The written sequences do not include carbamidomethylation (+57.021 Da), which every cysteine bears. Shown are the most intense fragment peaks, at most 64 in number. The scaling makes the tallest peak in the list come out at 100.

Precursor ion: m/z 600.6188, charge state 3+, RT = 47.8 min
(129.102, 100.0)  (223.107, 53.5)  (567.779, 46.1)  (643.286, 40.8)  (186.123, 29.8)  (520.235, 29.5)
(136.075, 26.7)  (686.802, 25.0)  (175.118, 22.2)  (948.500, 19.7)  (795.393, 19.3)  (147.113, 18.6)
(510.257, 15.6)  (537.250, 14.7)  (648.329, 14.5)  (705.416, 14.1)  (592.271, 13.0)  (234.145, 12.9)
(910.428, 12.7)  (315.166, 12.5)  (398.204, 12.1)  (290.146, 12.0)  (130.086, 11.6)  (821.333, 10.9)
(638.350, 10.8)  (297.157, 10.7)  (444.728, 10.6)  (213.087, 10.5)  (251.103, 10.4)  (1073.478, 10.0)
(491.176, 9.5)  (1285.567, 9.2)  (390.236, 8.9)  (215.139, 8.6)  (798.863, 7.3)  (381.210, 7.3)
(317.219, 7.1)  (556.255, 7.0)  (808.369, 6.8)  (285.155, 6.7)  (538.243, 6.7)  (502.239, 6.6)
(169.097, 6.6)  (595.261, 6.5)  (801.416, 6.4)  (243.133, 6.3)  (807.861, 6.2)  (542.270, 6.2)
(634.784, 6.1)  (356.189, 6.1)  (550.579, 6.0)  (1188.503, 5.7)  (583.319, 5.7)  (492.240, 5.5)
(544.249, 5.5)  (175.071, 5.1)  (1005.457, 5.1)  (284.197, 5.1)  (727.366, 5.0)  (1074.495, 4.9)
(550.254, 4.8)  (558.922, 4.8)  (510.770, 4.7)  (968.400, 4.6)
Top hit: GKELSPDYDFKTEDR (prob. 99%)
Elemental formula: C78H118N20O29; Monoisotopic mass: 1798.8374 Da; Precursor error: -1.5 ppm; Backbone bonds with an ion: 12 of 14; Source protein: High affinity arginine ABC transporter binding lipoprotein (BATR1942_10300, A0ABM5LZ24); Residues whose order the peaks leave open: G1-K2, T12-E13
Fragment annotation: {"y1": 175.118, "y2": 290.146, "y4": 520.235, "y5": 648.329, "y6": 795.393, "y6^2": 398.204, "y7": 910.428, "y8": 1073.478, "y8^2": 537.250, "y9": 1188.503, "y10": 1285.567, "y10^2": 643.286, "y11^2": 686.802, "y13^2": 807.861, "b2": 186.123, "b3": 315.166, "b7": 727.366, "b9": 1005.457, "y10-NH3^2": 634.784, "y13-H2O^2": 798.863, "b2-NH3": 169.097, "b3-H2O": 297.157, "internal PDYD": 491.176, "Y immonium": 136.075, "y13^2 M+1": 808.369}

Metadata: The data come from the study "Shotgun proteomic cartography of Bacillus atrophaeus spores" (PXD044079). The specimen is from Bacillus atrophaeus ATCC 9372. Sample details: strain: ATCC 9372; material: spores; extract: SDS-PAGE single band, trypsin digest. Proteins were proteolysed with trypsin. Instrument of acquisition: Q Exactive HF.